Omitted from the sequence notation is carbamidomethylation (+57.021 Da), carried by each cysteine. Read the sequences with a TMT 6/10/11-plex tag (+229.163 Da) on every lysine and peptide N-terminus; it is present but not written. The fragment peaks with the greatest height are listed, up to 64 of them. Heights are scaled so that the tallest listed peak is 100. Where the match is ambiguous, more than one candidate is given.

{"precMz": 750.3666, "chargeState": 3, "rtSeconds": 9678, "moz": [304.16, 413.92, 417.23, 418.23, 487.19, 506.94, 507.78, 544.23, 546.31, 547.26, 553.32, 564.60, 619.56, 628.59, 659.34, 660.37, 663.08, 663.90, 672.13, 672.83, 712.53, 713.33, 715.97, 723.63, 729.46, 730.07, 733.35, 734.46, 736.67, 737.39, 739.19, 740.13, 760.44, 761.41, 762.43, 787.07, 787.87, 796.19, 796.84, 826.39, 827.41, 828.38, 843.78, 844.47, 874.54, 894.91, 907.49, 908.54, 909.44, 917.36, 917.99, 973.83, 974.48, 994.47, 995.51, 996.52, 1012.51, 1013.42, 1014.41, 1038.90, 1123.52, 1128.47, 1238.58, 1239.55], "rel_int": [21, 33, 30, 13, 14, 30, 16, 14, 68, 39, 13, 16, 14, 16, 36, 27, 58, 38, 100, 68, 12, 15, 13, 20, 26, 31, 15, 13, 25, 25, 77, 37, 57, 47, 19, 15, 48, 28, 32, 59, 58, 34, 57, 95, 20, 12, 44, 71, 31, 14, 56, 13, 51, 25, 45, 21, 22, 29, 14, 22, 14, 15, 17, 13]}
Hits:
- PCGPNAWDQSFTLELER (99%)
Modified residues: only the fixed ones
Precursor error: -0.3 ppm
Intensity explained: 30%
Backbone bonds with an ion: 12 of 16
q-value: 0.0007
From protein: Serine/threonine-protein kinase N1 (PKN1, Q16512)
Species: Homo sapiens
Order not shown by the fragments: P1-C2, P4-A6, E16-R17
Matched peaks: {"304.16": "y2", "417.23": "y3", "487.19": "b2", "544.23": "b3", "546.31": "y4", "564.60": "b8^2", "619.56": "y10^2 or b9-H2O^2", "628.59": "b9^2", "659.34": "y5", "672.13": "b10^2", "712.53": "y11^2", "737.39": "b5-H2O", "760.44": "y6", "787.07": "b12-H2O^2", "826.39": "b6", "907.49": "y7", "994.47": "y8", "1012.51": "b7", "1238.58": "b9-NH3", "1239.55": "b9-NH3 iso1"}

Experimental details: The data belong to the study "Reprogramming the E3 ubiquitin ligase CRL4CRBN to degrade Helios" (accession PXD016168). Sample from Homo sapiens. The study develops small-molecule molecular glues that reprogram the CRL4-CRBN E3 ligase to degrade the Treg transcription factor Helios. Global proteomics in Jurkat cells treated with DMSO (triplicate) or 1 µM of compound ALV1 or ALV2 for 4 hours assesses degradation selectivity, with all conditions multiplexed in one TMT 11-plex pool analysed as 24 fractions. Sample details: run type: fraction series; strain: Jurkat; material: cells; health: T-cell acute lymphoblastic leukemia cell line; time: 4 hours; tmt channels: vehicle (DMSO) x3, ALV1 1 µM, ALV2 1 µM; fraction: 6. The protein sample was treated with trypsin for digestion. Instrument used: Orbitrap Fusion Lumos. Fragmentation used: CID. Fragments were measured at unit resolution, so match them within 0.5 m/z.